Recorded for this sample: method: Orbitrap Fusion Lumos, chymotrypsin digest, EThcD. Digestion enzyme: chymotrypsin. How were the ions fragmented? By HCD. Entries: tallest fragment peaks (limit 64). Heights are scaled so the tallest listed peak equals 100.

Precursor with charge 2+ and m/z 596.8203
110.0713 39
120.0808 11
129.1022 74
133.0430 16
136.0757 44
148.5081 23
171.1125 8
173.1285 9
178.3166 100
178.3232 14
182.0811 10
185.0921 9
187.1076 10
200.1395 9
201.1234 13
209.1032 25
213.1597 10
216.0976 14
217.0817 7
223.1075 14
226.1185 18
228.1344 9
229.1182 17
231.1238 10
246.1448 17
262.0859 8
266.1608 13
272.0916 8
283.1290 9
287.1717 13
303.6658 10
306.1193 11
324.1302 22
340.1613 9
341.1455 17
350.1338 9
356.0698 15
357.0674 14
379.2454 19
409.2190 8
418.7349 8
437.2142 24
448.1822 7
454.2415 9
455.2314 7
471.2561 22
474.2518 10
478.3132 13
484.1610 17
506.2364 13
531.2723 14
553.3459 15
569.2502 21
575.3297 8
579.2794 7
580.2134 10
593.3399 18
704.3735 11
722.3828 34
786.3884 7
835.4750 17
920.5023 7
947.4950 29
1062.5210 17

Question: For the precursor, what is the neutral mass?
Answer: 1191.626 Da, the result of (m/z minus 1.00728) times 2.

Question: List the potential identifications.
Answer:
#1 KHLVDEPQNL	confident

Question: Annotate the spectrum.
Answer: 246.1448 (y2+), 471.2561 (y4+), 266.1608 (b2+), 379.2454 (b3+), 478.3132 (b4+), 593.3399 (b5+), 722.3828 (b6+), 947.4950 (b8+), 474.2518 (b8++), 531.2723 (b9++), 228.1344 (y2-H2O+), 229.1182 (y2-NH3+), 575.3297 (b5-H2O+), 704.3735 (b6-H2O+), 340.1613 (internal PQN), 110.0713 (imm H)